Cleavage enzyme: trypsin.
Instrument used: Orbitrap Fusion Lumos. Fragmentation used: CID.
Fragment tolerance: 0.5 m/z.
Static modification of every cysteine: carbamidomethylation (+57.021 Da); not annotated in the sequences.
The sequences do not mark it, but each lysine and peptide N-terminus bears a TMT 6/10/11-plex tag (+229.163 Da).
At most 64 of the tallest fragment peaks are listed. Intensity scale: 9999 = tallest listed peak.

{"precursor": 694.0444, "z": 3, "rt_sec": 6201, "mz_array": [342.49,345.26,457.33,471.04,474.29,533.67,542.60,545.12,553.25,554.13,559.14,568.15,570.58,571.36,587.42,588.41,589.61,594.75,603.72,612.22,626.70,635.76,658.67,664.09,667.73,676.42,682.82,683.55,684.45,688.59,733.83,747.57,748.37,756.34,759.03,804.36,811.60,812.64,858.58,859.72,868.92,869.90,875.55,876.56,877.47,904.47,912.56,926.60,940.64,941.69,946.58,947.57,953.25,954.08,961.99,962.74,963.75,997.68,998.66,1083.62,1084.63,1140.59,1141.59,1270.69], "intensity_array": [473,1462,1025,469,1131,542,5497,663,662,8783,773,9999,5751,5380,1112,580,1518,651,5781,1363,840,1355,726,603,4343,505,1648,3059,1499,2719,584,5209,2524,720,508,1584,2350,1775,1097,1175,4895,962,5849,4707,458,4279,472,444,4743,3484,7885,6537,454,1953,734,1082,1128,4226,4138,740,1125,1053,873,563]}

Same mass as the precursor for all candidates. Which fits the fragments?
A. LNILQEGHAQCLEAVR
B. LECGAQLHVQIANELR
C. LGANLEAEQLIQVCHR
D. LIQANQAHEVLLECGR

A, that is, LNILQEGHAQCLEAVR. b and y ions matched: 25 for A, 3 for B, 6 for C and 7 for D.

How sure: very strong, 99%
Annotated peaks:
  568.15 b8(2+)
  946.58 y8
  875.55 y7
  603.72 b9(2+)
  570.58 b3 or y10(2+)
  542.60 y9(2+)
  747.57 y6 or b11(2+)
  868.92 b13(2+)
  940.64 b6
  667.73 b10(2+)
  997.68 b7
  941.69 b6+i
  683.55 b4
  811.60 b5
  804.36 b12(2+)
  684.45 b4+i
  345.26 y3
  635.76 y11(2+)
  859.72 b13-H2O(2+)
  587.42 y5
  858.58 y7-NH3
  1140.59 y10
  457.33 b2 or y4-NH3
  1141.59 y10+i
  1083.62 y9